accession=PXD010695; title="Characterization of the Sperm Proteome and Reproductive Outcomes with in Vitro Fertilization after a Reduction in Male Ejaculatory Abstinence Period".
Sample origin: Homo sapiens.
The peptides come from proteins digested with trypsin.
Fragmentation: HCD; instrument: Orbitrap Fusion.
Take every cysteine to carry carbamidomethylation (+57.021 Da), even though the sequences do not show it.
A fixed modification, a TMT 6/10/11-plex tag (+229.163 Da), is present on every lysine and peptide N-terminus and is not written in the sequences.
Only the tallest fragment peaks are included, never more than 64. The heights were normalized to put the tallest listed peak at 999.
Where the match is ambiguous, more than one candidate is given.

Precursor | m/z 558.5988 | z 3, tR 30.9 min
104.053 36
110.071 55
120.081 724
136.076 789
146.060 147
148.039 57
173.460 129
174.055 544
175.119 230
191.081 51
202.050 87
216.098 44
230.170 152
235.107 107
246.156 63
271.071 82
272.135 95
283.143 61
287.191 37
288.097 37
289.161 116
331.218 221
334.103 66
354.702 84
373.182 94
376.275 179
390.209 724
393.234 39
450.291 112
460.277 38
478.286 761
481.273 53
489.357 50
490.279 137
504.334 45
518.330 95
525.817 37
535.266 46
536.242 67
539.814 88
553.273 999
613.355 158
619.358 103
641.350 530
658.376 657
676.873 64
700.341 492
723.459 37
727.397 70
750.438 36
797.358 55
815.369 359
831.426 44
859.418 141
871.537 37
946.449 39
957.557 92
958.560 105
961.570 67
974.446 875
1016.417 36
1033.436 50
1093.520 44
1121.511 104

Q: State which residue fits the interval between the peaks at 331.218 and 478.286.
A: The step is 147.068; phenylalanine (F) has residue mass 147.068 and matches it.

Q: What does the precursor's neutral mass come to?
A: Computed: 1672.775 Da. Method: (m/z − 1.00728) × 3.

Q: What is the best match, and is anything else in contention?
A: TFYW[Dioxidation]DFYTNR (good)

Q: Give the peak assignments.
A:
120.081	immonium F
136.076	immonium Y
175.119	y(1)
216.098	internal TN
230.170	cleaved tag
272.135	y(2)-NH3
289.161	y(2)
331.218	b(1)
334.103	internal W[Dioxidation]D
373.182	y(3)-NH3
390.209	y(3)
450.291	a(2)
460.277	b(2)-H2O
478.286	b(2)
535.266	y(4)-H2O
536.242	y(4)-NH3
553.273	y(4)
613.355	a(3)
641.350	b(3)
700.341	y(5)
797.358	y(6)-H2O
815.369	y(6)
831.426	a(4)
859.418	b(4)
946.449	a(5)
974.446	b(5)
1016.417	y(7)-NH3
1033.436	y(7)
1093.520	a(6)
1121.511	b(6)

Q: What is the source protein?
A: Prolactin-inducible protein (PIP, P12273), residues 97 to 106.

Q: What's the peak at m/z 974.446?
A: The ion at m/z 974.446 is b(5), corresponding to the first 5 residues (TFYWD), charge 1+.

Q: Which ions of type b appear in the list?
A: b1, b2, b3, b4, b5 and b6.